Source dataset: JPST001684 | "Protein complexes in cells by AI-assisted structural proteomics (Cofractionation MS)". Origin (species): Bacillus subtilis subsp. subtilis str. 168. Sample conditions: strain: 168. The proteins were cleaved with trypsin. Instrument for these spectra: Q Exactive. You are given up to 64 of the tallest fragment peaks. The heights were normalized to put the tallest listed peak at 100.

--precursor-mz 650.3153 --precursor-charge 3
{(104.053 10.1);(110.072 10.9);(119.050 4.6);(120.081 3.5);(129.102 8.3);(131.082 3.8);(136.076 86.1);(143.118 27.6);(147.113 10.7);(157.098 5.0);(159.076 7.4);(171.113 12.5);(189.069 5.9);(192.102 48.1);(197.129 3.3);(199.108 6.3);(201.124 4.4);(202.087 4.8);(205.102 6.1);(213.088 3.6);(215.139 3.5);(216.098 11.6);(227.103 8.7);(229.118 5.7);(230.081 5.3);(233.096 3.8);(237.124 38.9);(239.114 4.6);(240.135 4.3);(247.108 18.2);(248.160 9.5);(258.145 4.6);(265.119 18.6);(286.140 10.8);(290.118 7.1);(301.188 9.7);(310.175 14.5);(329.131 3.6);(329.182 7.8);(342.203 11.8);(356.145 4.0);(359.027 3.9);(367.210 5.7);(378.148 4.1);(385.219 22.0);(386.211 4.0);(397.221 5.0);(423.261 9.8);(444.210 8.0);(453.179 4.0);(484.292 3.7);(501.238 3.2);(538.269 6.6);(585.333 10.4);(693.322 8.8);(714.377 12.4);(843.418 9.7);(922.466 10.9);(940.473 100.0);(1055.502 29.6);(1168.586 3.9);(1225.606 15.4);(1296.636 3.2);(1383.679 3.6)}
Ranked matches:
1) YTMGISAGIDPEETVHTK, 0.99
Mods: none | Formula: C84H133N21O30S | Share of listed intensity explained: 79% | Cleavages seen: 15 of 17 | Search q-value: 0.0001 | Source protein: Probable oxidoreductase YoaE (yoaE, C0SP82) | Taxon: Bacillus subtilis | Measured neutral mass: 1947.924 Da | Order not fixed by the main ion series: Y1-T2, M3-G4
Fragment matches: y1 +K at 147.113, y2 +T at 248.160, y3 +H at 385.219, y4 +V at 484.292, y5 +T at 585.333, y6 +E at 714.377, y7 +E at 843.418, y8 +P at 940.473, y9 +D at 1055.502, y10 +I at 1168.586, y11 +G at 1225.606, y12 +A at 1296.636, y13 +S at 1383.679, b2 +YT at 265.119, b4 +MG at 453.179, y1-H2O at 129.102, y3-H2O at 367.210, y8-H2O at 922.466, b2-H2O at 247.108, b3-H2O at 378.148, a2 at 237.124, internal-SA-CO at 131.082, internal-GI-CO at 143.118, internal-SA at 159.076, internal-GI at 171.113, internal-MG at 189.069, internal-PE-CO at 199.108, internal-IS at 201.124, internal-TM-CO at 205.102, internal-DP at 213.088, internal-SAG at 216.098, internal-PE at 227.103, internal-ID at 229.118, internal-TM at 233.096, internal-HT at 239.114, internal-GIS-H2O at 240.135, internal-GIS at 258.145, internal-GID at 286.140, internal-TMG at 290.118, internal-GISA at 329.182, internal-PEE at 356.145, internal-PEETVH at 693.322, immonium M at 104.053, immonium H at 110.072, immonium Y at 136.076